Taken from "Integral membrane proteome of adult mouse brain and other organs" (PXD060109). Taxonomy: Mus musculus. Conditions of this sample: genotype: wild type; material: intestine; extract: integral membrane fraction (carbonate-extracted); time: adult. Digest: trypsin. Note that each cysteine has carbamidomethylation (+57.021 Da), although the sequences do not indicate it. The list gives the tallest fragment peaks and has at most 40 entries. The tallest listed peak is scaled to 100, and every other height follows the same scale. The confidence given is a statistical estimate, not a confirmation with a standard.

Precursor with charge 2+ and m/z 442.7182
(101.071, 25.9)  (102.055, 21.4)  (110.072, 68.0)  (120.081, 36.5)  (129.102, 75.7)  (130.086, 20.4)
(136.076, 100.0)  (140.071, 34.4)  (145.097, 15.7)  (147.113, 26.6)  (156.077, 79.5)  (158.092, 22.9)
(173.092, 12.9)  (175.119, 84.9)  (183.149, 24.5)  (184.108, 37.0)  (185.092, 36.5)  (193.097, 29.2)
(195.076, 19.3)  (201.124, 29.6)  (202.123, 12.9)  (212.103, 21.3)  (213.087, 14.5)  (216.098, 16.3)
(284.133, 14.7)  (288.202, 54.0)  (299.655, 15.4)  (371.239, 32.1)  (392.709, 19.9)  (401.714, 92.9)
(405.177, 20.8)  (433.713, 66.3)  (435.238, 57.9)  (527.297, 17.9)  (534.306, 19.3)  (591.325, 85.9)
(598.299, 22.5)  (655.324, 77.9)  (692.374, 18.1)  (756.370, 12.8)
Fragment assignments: 175.12 -> y1 +R, 288.20 -> y2 +L, 435.24 -> y3 +M(ox), 598.30 -> y4 +Y, 299.66 -> y4++, 655.32 -> y5 +G, 756.37 -> y6 +T, 158.09 -> y1-NH3, 371.24 -> y3-CH4SO, 534.31 -> y4-CH4SO, 591.33 -> y5-CH4SO, 692.37 -> y6-CH4SO, 212.10 -> b2-H2O, 213.09 -> b2-NH3, 101.07 -> a1, 433.71 -> parent-H2O++, 136.08 -> immonium Y
ID: QTGYM(ox)LR [99%]
Molecular formula: C37H61N11O12S; Precursor mass error: -0.4 ppm; Bonds covered: 6 of 6; From protein: BOS complex subunit NOMO1 (Nomo1, Q6GQT9); Position in protein: 579-585; Neutral mass: 883.422 Da; Stretches of unproven order: none